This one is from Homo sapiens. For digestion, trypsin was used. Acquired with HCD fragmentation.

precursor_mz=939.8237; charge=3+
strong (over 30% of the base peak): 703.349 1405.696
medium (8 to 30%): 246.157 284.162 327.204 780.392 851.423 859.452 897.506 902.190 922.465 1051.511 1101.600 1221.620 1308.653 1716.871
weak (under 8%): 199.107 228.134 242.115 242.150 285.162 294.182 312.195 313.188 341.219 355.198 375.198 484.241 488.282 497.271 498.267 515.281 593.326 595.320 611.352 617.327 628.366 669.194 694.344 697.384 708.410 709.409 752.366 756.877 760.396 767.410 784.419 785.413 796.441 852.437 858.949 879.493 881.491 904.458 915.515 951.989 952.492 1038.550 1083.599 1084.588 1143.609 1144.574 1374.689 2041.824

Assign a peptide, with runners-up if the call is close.
TSVNLISSLWPTLPSGIEAAYEIEAR [0.99]

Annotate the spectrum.
199.107 -> internal-PT, 228.134 -> internal-NL, 242.115 -> internal-PSG, 246.157 -> y2, 294.182 -> internal-PTL-H2O, 312.195 -> internal-PTL, 327.204 -> internal-VNL, 341.219 -> internal-NLI, 355.198 -> internal-LPSG, 375.198 -> y3, 484.241 -> internal-PSGIE, 488.282 -> y4, 497.271 -> b5-H2O, 515.281 -> b5, 617.327 -> y5, 628.366 -> b6, 694.344 -> y13-H2O^2+, 697.384 -> b7-H2O, 703.349 -> y13^2+, 780.392 -> y6, 784.419 -> b8-H2O, 785.413 -> b8-NH3, 851.423 -> y7, 858.949 -> y16^2+, 897.506 -> b9-H2O, 904.458 -> y8-H2O, 915.515 -> b9, 922.465 -> y8, 951.989 -> y17^2+, 952.492 -> y17^2+ isotope, 1051.511 -> y9, 1083.599 -> b10-H2O, 1084.588 -> b10-NH3, 1101.600 -> b10, 1143.609 -> y21-NH3^2+, 1221.620 -> y11, 1308.653 -> y12, 1405.696 -> y13, 1716.871 -> y16

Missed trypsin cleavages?
No missed cleavages.

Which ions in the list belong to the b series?
b5, b6, b9 and b10.

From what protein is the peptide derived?
Macrophage metalloelastase (MMP12, P39900), residues 316 to 341.

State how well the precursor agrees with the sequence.
Expected m/z 939.8272; deviation -3.7 ppm.